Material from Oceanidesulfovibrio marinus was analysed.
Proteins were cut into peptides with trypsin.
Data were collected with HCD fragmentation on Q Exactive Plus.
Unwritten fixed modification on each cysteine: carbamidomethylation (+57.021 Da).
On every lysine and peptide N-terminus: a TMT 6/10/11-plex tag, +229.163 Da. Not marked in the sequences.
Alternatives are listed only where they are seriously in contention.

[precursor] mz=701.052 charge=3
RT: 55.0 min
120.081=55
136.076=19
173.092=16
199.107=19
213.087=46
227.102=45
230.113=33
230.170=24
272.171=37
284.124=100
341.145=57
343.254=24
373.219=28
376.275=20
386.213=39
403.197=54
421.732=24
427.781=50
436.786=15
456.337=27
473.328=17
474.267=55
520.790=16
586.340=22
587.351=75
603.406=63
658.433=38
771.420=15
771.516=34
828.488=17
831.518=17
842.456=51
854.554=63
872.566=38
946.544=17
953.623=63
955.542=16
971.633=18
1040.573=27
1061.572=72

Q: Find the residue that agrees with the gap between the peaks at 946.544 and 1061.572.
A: A difference of 115.028 is observed; it matches aspartate (D), residue mass 115.027.

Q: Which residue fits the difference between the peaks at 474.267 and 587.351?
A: Gap of 113.084 observed, consistent with residue mass 113.084 for leucine or isoleucine (L/I).

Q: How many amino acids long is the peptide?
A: Number of residues: 16.

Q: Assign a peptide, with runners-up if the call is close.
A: ILFVEDDPDQLLTTPR
Est. probability: 0.99
Could also be: n/a

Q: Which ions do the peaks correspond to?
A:
ion	m/z
y(2)	272.171
y(3)	373.219
y(4)	474.267
y(5)	587.351
y(7)	828.488
y(9)	1040.573
y(9)++	520.790
b(1)	343.254
b(2)	456.337
b(3)	603.406
b(5)	831.518
b(6)	946.544
b(7)	1061.572
PDQ internal	341.145
imm. F	120.081
whole tag	230.170

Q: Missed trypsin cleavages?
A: No.

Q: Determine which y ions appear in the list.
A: y2, y3, y4, y5, y7 and y9.

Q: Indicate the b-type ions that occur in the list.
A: b1, b2, b3, b5, b6 and b7.

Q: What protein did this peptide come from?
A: histidine kinase (E8L03_10945, A0ABX6NIA2), residues 768 to 783 (shared; other genes: 1).